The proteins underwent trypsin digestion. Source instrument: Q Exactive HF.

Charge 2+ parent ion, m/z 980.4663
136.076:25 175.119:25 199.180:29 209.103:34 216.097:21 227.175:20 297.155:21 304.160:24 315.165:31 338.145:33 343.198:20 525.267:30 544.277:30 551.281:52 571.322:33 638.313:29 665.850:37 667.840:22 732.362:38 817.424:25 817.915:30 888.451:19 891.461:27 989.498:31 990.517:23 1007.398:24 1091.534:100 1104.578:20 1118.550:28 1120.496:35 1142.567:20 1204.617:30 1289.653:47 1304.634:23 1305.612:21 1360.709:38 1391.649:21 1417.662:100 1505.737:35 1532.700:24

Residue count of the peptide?
Length: 17 residues.

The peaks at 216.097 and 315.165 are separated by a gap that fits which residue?
The observed gap, 99.068, agrees with the residue mass of valine (V), 99.068.

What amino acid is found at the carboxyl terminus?
Arginine, symbol R.

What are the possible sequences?
QSVLDPSILAEC[+57.0215]DLDER
Assignment confidence: 0.99

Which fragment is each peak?
175.119 [y1], 216.097 [b2], 297.155 [b3-H2O], 304.160 [y2], 315.165 [b3], 525.267 [b5-H2O], 1007.398 [y8], 1120.496 [y9], 1417.662 [y12], 1532.700 [y13]

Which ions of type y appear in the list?
y1, y2, y8, y9, y12 and y13.